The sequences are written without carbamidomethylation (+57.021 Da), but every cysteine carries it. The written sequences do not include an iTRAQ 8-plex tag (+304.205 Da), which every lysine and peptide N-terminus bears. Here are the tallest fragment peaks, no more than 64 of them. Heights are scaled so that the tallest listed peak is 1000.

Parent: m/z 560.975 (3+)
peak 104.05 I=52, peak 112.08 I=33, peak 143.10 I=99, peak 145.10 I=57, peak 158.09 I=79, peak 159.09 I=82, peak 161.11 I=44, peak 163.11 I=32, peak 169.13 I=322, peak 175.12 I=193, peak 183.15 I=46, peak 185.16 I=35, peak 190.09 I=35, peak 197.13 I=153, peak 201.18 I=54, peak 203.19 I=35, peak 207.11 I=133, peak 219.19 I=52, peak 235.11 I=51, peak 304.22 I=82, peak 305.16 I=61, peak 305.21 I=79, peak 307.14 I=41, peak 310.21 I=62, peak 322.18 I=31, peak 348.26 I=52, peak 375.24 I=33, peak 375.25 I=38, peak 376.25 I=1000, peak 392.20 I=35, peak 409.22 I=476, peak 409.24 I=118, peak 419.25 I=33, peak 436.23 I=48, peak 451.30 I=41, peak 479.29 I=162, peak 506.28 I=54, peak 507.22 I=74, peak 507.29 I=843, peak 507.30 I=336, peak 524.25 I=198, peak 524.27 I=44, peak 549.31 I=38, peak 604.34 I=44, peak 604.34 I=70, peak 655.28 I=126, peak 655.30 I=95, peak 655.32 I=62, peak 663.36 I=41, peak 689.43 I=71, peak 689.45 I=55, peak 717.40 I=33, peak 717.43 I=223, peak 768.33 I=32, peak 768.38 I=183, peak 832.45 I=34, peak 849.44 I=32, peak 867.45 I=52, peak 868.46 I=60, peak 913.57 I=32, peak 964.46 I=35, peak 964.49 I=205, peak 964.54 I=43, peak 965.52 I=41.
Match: AMPLPVLMN(deam)SFR - 99%
Monoisotopic mass: 1679.9046 Da; Share of listed intensity explained: 64%; Cleavages seen: 11 of 11; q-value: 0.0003; Measured neutral mass: 1679.903 Da; Order not fixed by the main ion series: none
Fragment ions: y1+ at 175.12, y2+ at 322.18, y3+ at 409.22, y4+ at 524.25, y5+ at 655.28, y6+ at 768.38, y7+ at 867.45, y8+ at 964.49, b1+ at 376.25, b2+ at 507.29, b3+ at 604.34, b4+ at 717.43, b6+ at 913.57, y1-NH3+ at 158.09, y2-NH3+ at 305.16, y4-NH3+ at 507.22, y7-H2O+ at 849.44, a1+ at 348.26, a2+ at 479.29, a4+ at 689.43, int. PV at 197.13, int. SF-CO at 207.11, int. SF at 235.11, immonium M at 104.05

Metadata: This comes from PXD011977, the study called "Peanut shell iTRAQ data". Sample origin: Arachis hypogaea. Experimental condition: run type: fraction series; material: shell; extract: high-pH reversed-phase peptide fraction; itraq channels: mixed treatment conditions. Proteolysis was carried out with trypsin. The experiment used TripleTOF 5600 as its mass spectrometer.